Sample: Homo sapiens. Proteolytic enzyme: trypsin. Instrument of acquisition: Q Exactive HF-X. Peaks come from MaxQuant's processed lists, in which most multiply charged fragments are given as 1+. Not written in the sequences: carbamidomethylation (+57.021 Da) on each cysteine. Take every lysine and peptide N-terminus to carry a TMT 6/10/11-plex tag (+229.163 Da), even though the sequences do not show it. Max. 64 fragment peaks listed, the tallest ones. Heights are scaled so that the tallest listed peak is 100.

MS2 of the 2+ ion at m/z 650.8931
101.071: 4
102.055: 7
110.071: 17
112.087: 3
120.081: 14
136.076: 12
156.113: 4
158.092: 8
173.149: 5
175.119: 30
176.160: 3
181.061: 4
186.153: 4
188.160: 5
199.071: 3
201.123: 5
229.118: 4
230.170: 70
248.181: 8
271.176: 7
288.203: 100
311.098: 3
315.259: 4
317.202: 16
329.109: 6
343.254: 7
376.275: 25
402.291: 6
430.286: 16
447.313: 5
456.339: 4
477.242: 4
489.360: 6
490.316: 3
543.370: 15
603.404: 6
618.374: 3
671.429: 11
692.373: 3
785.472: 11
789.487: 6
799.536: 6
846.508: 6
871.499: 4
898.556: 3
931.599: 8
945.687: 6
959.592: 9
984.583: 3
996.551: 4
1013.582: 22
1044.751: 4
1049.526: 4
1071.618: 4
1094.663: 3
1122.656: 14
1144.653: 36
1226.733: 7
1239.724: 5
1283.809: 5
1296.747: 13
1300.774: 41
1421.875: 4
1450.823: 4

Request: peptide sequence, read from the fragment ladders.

The precursor has m/z 650.8931 and charge 2+, which gives a neutral mass of 1299.772 Da.

Start at 19.018 (water plus a proton) and follow the y series from the C-terminus:
y1 175.119: +156.101 = R
y2 288.203: +113.084 = L/I
y 871.499: +583.296 = an unresolved gap
y 984.583: +113.084 = L/I
MH+ - last y ion: 316.20 = S with the terminal +229.16

b ions in order from the N-terminus, measured from a proton (1.007):
b1 317.202: +316.195 = S with the terminal +229.16
b2 430.286: +113.084 = L/I
b3 543.370: +113.084 = L/I
b4 671.429: +128.059 = Q
b5 785.472: +114.043 = N
b6 898.556: +113.084 = L/I
b7 1013.582: +115.026 = D
Difference between MH+ less water and the last b ion: 269.19 = a gap that fits L/I + R (order open)

Peptide: SILQNLDLR | calculated mass: 1299.771 Da. The steps do not tell L from I, so the letters chosen there are not shown by the ladders.

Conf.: 0.99
Peak assignments:
- imm(Q), 101.071
- imm(R-NH3), 112.087
- y1-NH3, 158.092
- y1, 175.119
- tag ion, 230.170
- y2-NH3, 271.176
- y2, 288.203
- b1, 317.202
- a2, 402.291
- b2, 430.286
- b3, 543.370
- b4, 671.429
- b5, 785.472
- y7, 871.499
- b6, 898.556
- y8, 984.583
- b7-NH3, 996.551
- b7, 1013.582
- parent, 1300.774